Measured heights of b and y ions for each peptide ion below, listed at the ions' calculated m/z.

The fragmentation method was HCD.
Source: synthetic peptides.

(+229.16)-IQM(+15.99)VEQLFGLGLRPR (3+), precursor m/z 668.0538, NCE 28
175.119 <210> y1
272.172 <519> y2
299.693 <130> y5++
343.254 <410> b1
356.235 <140> y6++
384.746 <280> y7++
428.273 <60> y3
458.280 <360> y8++
471.313 <100> b2
514.822 <130> y9++
541.357 <70> y4
578.851 <999> y10++
598.378 <400> y5
643.372 <110> y11++
692.907 <120> y12++
711.462 <90> y6
717.417 <270> b4
768.484 <290> y7
830.454 <230> y14++
846.459 <280> b5
865.995 <250> b13++
914.521 <120> b14++
915.552 <220> y8
974.518 <210> b6
1087.602 <150> b7

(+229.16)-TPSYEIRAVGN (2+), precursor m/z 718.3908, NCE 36
133.061 <40> y1
190.082 <60> y2
289.151 <10> y3
331.218 <659> b1
515.303 <100> b3
516.289 <50> y5
538.801 <210> b7++
574.319 <50> b8++
623.853 <30> b9++
629.373 <320> y6
652.364 <100> b10++
678.366 <160> b4
758.416 <40> y7
807.409 <629> b5
920.493 <100> b6
921.479 <100> y8
1008.511 <100> y9
1105.564 <999> y10

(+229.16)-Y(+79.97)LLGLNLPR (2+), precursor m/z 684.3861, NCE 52
175.119 <609> y1
272.172 <589> y2
385.256 <100> y3
473.200 <999> b1
499.299 <60> y4
586.284 <579> b2
612.383 <20> y5
669.404 <50> y6
699.368 <270> b3
756.389 <440> b4
782.488 <30> y7
869.474 <50> b5
895.572 <10> y8
983.516 <30> b6

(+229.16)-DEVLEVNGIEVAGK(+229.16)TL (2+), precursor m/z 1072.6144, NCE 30
345.197 <400> b1
474.240 <460> b2
573.308 <609> b3
590.407 <90> y3
647.429 <450> y4
686.392 <579> b4
718.466 <500> y5
815.435 <999> b5
817.534 <280> y6
914.503 <689> b6
946.577 <400> y7
956.543 <719> b14++
1007.067 <440> b15++
1028.546 <270> b7
1059.661 <90> y8
1085.568 <130> b8
1116.683 <330> y9
1198.652 <240> b9
1230.725 <639> y10
1327.694 <240> b10
1329.794 <340> y11
1426.763 <200> b11
1458.837 <210> y12
1497.800 <120> b12
1571.921 <220> y13

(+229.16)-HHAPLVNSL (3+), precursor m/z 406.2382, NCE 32
110.071 <240> imm(H)
132.102 <240> y1
219.134 <160> y2
252.648 <390> b2++
288.166 <719> b3++
336.693 <450> b4++
367.229 <330> b1
393.235 <999> b5++
442.769 <180> b6++
499.790 <120> b7++
504.288 <280> b2
543.306 <20> b8++
575.325 <789> b3
785.462 <60> b5
884.530 <20> b6

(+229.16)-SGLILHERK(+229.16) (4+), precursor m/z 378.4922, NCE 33
266.692 <40> y2++
266.831 <60> y4+++
304.526 <30> y5+++
317.202 <50> b1
331.213 <130> y3++
374.224 <490> b2
376.276 <170> y1
379.231 <90> b8+++
399.743 <649> y4++
456.285 <999> y5++
487.308 <619> b3
512.827 <340> y6++
600.392 <150> b4

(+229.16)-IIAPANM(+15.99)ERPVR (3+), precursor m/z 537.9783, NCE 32
175.119 <579> y1
186.124 <10> y3++
264.174 <360> y4++
274.187 <20> y2
328.696 <120> y5++
343.254 <310> b1
371.240 <280> y3
402.213 <20> y6++
456.338 <250> b2
459.235 <20> y7++
494.753 <30> y8++
527.375 <999> b3
543.280 <90> y9++
578.798 <110> y10++
621.347 <120> b9++
624.428 <10> b4
635.340 <290> y11++
656.384 <10> y5
695.465 <180> b5
719.408 <300> b11++
809.508 <110> b6
1085.586 <50> b8

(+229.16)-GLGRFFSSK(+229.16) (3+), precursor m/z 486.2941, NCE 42
287.192 <282> b1
307.203 <369> b4++
376.276 <456> y1
380.737 <22> b5++
400.276 <413> b2
454.271 <43> b6++
457.297 <326> b3
463.308 <608> y2
497.787 <43> b7++
529.303 <65> y7++
541.303 <65> b8++
550.340 <999> y3
585.845 <43> y8++
697.408 <304> y4
844.477 <152> y5

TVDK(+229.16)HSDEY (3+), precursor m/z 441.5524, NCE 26
182.081 <370> y1
201.123 <80> b2
405.737 <60> b5++
449.253 <60> b6++
504.253 <40> y6++
506.767 <470> b7++
561.767 <480> y7++
571.288 <999> b8++
611.301 <100> y8++
673.408 <70> b4

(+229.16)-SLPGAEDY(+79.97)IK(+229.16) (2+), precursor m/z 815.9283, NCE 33
317.202 <420> b1
376.276 <400> y1
430.286 <999> b2
489.360 <60> y2
527.339 <20> b3
584.361 <60> b4
601.289 <200> y8++
655.398 <60> b5
657.831 <90> y9++
732.389 <230> y3
784.440 <80> b6
847.416 <100> y4
899.467 <190> b7
976.459 <30> y5
1047.496 <50> y6
1104.518 <80> y7
1142.497 <40> b8
1201.570 <619> y8
1255.581 <70> b9
1314.654 <40> y9

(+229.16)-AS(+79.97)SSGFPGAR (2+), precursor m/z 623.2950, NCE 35
175.119 <999> y1
246.156 <70> y2
301.207 <519> b1
303.178 <50> y3
400.230 <709> y4
468.206 <150> b2
547.299 <120> y5
604.320 <240> y6
642.270 <60> b4
691.352 <220> y7
699.291 <80> b5
778.384 <659> y8
846.360 <340> b6
1071.471 <40> b9

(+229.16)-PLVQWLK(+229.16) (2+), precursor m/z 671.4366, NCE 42
327.223 <80> b1
376.276 <799> y1
440.307 <999> b2
489.360 <480> y2
539.375 <619> b3
667.434 <579> b4
675.439 <410> y3
803.498 <260> y4
853.513 <150> b5
902.566 <140> y5
966.597 <80> b6
1015.650 <40> y6

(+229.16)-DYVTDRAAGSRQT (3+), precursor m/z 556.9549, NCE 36
120.066 <48> y1
345.197 <238> b1
423.731 <999> y8++
481.244 <333> y9++
490.256 <238> b6++
508.260 <428> b2
548.279 <143> y5
589.804 <48> b9++
607.329 <333> b3
619.316 <238> y6
633.320 <95> b10++
662.834 <285> y12++
690.353 <380> y7
708.377 <190> b4
711.370 <95> b11++
823.404 <380> b5